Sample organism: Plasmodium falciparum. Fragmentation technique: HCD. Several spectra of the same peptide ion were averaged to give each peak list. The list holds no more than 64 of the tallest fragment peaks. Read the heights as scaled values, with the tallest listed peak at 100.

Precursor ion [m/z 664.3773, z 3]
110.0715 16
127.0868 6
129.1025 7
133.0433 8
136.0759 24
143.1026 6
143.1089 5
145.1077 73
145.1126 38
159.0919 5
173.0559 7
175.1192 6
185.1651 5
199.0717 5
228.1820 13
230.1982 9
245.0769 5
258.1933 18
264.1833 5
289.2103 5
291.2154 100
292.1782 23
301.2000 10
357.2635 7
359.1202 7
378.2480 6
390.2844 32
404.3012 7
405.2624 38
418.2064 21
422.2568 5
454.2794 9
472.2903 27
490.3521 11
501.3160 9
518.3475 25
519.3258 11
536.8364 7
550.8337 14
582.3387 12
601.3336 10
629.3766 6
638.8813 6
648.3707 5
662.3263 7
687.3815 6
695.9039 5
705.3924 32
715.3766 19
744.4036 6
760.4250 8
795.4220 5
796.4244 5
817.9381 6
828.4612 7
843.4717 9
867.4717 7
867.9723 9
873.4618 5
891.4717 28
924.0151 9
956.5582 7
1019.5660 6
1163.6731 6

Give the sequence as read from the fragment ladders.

The precursor ion at m/z 664.3773 carries charge 3+, so its neutral mass is 1990.110 Da.

y-ion ladder, read starting at the C-terminus, from H2O plus a proton (19.018):
y1 291.2154: +272.1976 = K(+144.10)
y2 390.2844: +99.0690 = V
y3 519.3258: +129.0414 = E
y4 648.3707: +129.0449 = E
y5 705.3924: +57.0217 = G
y6 891.4717: +186.0793 = W
y7 1163.6731: +272.2014 = K(+144.10)
Whole peptide (MH+) minus the last y ion: 827.44 = a gap (residues unknown)

The b series is read from the N-terminus and starts from a proton (1.007):
b1 258.1933: +257.1860 = L/I with the terminal +144.10
b2 357.2635: +99.0702 = V
b3 472.2903: +115.0268 = D
b4 601.3336: +129.0433 = E
b5 715.3766: +114.0430 = N
b6 828.4612: +113.0846 = L/I

Record: peptide (itraq4)-IVDENIK(itraq4)WGEEVK(itraq4), matched; mass 1990.110 Da, calculated. The mass differences alone cannot distinguish L from I.

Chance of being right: 99%
Matched peaks: 291.2154 is y1 +K(itraq4), 390.2844 is y2 +V, 519.3258 is y3 +E, 648.3707 is y4 +E, 705.3924 is y5 +G, 891.4717 is y6 +W, 1163.6731 is y7 +K(itraq4), 582.3387 is y7^2, 638.8813 is y8^2 +I, 695.9039 is y9^2 +N, 760.4250 is y10^2 +E, 817.9381 is y11^2 +D, 867.4717 is y12^2 +V, 258.1933 is b1 +(itraq4)-I, 357.2635 is b2 +V, 472.2903 is b3 +D, 601.3336 is b4 +E, 715.3766 is b5 +N, 828.4612 is b6 +I, 550.8337 is b7^2 +K(itraq4), 501.3160 is y3-18, 687.3815 is y5-18, 873.4618 is y6-18, 454.2794 is b3-18, 230.1982 is a1, 245.0769 is internal DE, 359.1202 is internal DEN, 629.3766 is internal ENIK(itraq4), 159.0919 is imm. W, 145.1077 is cleaved tag, 867.9723 is y12^2 iso1